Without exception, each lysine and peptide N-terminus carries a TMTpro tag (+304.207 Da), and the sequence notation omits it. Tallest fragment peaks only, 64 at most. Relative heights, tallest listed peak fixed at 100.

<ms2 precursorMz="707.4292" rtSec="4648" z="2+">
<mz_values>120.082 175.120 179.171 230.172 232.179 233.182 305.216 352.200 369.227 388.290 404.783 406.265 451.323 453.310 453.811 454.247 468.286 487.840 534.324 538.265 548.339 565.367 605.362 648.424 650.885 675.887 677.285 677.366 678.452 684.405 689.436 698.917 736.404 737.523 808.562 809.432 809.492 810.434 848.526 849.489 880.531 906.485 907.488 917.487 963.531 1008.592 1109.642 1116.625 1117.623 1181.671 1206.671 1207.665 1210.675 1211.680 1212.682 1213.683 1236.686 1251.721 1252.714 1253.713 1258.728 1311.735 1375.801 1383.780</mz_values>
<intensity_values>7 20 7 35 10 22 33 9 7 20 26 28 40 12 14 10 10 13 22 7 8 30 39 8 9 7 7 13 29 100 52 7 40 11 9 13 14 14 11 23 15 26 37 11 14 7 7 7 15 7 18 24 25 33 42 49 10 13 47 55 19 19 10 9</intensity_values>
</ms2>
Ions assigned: 451.323 y1, 565.367 y2, 678.452 y3, 809.492 y4, 880.531 y5, 1008.592 y6, 406.265 b1, 534.324 b2, 605.362 b3, 736.404 b4, 849.489 b5, 963.531 b6, 548.339 y2-NH3, 698.917 parent-NH3^2+, 305.216 intact tag
Assignment: TQAMLNK
Posterior probability: 0.99
Chemical formula: C49[13C]14H110N12[15N]4O17S
Error: +9.3 ppm
Matched intensity: 26%
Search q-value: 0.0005
Order not fixed by the main ion series: none
Looks chimeric with: KAPPPIPPGSQAPPR, charge 3, m/z 706.77; its peaks: 175.120 y1, 369.227 y3, 808.562 b2, 809.432 y8, 906.485 y9, 1116.625 y11, 1213.683 y12

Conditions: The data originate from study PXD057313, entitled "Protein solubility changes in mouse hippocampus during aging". The material is from Mus musculus. Recorded for this sample: run type: fraction series; material: hippocampus; fraction: 9. Cleaved with trypsin. Note that the data were acquired on Orbitrap Exploris 480 with HCD fragmentation.